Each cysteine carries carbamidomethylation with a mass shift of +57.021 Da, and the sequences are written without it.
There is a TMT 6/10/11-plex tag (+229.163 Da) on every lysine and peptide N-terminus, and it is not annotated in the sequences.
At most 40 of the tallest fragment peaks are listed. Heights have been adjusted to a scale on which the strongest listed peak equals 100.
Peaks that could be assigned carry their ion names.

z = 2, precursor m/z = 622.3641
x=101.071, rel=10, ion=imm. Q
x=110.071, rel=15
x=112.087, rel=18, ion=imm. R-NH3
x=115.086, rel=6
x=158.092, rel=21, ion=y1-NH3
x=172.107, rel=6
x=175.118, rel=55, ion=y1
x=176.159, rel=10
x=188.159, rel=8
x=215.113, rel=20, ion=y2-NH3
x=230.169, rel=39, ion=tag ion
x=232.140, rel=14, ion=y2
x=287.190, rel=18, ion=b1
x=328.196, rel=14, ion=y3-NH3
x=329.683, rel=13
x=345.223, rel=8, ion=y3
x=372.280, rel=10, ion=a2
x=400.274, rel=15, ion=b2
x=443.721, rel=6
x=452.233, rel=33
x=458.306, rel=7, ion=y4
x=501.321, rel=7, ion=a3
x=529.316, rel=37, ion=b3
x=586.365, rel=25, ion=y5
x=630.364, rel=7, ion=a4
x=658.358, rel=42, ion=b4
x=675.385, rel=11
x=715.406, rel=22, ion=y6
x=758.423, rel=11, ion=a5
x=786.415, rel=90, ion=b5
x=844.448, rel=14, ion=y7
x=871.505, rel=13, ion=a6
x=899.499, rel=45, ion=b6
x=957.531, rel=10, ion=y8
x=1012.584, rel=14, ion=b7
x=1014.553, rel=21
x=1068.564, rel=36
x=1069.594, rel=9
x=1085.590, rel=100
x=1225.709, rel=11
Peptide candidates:
* GLEEQLLGR | very strong
Mods: only the fixed ones
Molecular formula: C51[13C]4H95N14[15N]O17
Calculated monoisotopic mass: 1242.7135 Da
Bond coverage: 8 of 8
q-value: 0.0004
Protein: AAA+ ATPase domain-containing protein (NEMVEDRAFT_v1g135061, A7SWB3)

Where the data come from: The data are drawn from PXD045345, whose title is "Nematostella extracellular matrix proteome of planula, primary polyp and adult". Sample species: Nematostella vectensis. The peptides result from digestion with trypsin. Acquisition was done on Q Exactive.